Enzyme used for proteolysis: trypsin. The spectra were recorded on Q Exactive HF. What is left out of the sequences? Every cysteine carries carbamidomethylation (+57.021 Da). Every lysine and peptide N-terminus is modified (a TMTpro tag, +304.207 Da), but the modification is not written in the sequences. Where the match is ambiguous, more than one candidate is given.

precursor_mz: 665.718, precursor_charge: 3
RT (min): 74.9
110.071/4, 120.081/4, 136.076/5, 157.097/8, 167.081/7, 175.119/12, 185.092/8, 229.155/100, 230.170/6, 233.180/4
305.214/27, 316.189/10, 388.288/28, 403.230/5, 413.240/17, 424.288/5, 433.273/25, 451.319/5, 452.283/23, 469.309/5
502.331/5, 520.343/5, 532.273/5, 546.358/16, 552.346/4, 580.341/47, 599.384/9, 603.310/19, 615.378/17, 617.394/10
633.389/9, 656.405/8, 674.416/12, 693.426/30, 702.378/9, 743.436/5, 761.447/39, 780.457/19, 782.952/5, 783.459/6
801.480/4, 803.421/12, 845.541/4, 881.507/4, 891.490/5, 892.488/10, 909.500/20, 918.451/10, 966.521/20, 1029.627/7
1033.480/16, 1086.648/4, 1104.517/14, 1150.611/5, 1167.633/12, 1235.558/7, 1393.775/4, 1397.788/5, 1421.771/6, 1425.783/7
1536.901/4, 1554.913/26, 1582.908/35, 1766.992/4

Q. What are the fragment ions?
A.
229.155: y2
316.189: y3
413.240: y4
845.541: y5
1029.627: y7
1086.648: y8
452.283: b1
580.341: b2
693.426: b3
780.457: b4
909.500: b5
966.521: b6
1150.611: b8
1582.908: b9
1766.992: b11
1397.788: y11-H2O
891.490: b5-H2O
782.952: b9-H2O^2+
424.288: a1
552.346: a2
881.507: a5
1554.913: a9
157.097: PS-CO internal
167.081: PS-H2O internal
185.092: PS internal
502.331: SK-H2O internal
520.343: SK internal
599.384: PSK-H2O internal
617.394: PSK internal
674.416: GPSK internal
801.480: PSKPS internal
120.081: Imm-F
305.214: intact tag
783.459: b9-H2O^2+ isotope

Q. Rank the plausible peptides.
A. FQLSEGPSKPSPL
Est. probability: 99%

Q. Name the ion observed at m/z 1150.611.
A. That's b8 at m/z 1150.611, in other words the first 8 residues (FQLSEGPS), charge 1+.